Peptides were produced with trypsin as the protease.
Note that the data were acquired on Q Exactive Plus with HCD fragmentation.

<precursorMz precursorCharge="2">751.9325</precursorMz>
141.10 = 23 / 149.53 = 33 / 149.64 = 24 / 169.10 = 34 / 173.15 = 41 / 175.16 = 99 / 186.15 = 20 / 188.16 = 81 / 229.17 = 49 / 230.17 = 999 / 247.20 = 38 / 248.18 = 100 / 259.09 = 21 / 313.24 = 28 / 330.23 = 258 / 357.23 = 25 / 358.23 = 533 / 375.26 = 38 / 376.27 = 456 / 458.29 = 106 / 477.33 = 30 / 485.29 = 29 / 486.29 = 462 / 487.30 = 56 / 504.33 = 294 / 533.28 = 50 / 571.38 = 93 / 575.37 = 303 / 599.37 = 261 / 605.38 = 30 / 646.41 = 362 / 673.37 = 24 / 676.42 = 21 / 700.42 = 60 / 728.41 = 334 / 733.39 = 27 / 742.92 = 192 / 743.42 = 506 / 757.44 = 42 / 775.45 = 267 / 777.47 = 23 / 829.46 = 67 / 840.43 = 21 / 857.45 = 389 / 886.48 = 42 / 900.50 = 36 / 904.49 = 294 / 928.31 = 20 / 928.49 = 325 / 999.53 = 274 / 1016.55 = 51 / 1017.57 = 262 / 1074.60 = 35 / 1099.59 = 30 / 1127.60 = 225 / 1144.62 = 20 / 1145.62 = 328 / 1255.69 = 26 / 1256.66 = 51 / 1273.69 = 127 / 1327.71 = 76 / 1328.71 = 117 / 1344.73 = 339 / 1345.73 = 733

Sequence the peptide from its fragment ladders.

The precursor at m/z 751.9325 with charge 2+ has a neutral mass of 1501.850 Da.

y fragments, read from the C-terminus, starting with one water and one proton (19.018):
y1 376.27: +357.25 = K(+229.16)
y2 504.33: +128.06 = Q
y3 575.37: +71.04 = A
y4 646.41: +71.04 = A
y5 775.45: +129.04 = E
y6 904.49: +129.04 = E
y7 1017.57: +113.08 = L/I
y8 1145.62: +128.05 = Q
Going from the last y ion to the whole peptide (MH+): 357.24 = Q with the terminal +229.16

With a proton (1.007) as the starting point, the b ladder from the N-terminus reads:
b1 358.23: +357.22 = Q with the terminal +229.16
b2 486.29: +128.06 = Q
b3 599.37: +113.08 = L/I
b4 728.41: +129.04 = E
b5 857.45: +129.04 = E
b6 928.49: +71.04 = A
b7 999.53: +71.04 = A
From: last b ion; to: whole peptide (MH+ - H2O); difference: 485.32 = a gap (could be K(+229.16) + Q, in either order)

Match = [TMT6plex]-QQLEEAAQK[TMT6plex], mass (calc.) = 1501.851 Da. These steps cannot tell L from I.

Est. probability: 99%
Peak assignments: {"230.17": "intact tag", "259.09": "int EE", "330.23": "a1", "358.23": "b1", "376.27": "y1", "458.29": "a2", "486.29": "b2", "487.30": "y2-NH3", "504.33": "y2", "571.38": "a3", "575.37": "y3", "599.37": "b3", "646.41": "y4", "700.42": "a4", "728.41": "b4", "742.92": "precursor-H2O(2+)", "743.42": "precursor-NH3(2+)", "757.44": "y5-H2O", "775.45": "y5", "829.46": "a5", "840.43": "b5-NH3", "857.45": "b5", "886.48": "y6-H2O", "900.50": "a6", "904.49": "y6", "928.49": "b6", "999.53": "b7", "1017.57": "y7", "1145.62": "y8"}